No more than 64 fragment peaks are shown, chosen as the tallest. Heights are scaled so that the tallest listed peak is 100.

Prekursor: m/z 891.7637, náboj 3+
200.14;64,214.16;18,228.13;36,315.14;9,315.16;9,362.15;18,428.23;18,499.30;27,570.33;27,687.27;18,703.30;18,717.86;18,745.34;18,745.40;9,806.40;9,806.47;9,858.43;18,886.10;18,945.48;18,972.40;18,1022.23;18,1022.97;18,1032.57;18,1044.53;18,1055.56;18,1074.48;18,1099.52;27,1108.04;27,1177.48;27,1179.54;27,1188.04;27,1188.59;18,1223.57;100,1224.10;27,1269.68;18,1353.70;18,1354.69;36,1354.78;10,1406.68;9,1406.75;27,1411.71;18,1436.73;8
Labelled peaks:
y21^2+	1223.57
a2	200.14
b2	228.13
y4	499.30
y5	570.33
y19-17^2+	1099.52
y19^2+	1108.04
y20-17^2+	1179.54
y20^2+	1188.04
y12	1406.75
parent-17^3+	886.10
y17^2+	1022.97
y11	1269.68
Top hit: NIAC[+57.0215]GLC[+57.0215]YSDIHTLQGNWAPLNR (probable)
PTMs: carbamidomethylation on C4 and carbamidomethylation on C7
Calculated mass: 2672.2588 Da
Share of listed intensity explained: 48%
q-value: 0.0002
Residues whose order the peaks leave open: N1-I2, G5-L6, C7-I11, T13-W18, P20-R23

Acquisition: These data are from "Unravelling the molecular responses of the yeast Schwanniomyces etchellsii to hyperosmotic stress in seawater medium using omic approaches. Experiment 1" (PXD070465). Cells lysed, protein cleaned on 1D SDS-PAGE gel, trypsin digestion; nanoLC C18, 45 min gradient, TripleTOF 6600plus in SWATH mode, spectral library from gel slices. Sample details: organism: Schwanniomyces etchellsii; strain: CECT 11406; material: yeast cells. For digestion, trypsin was used. Mass spectrometer used: TripleTOF 6600+.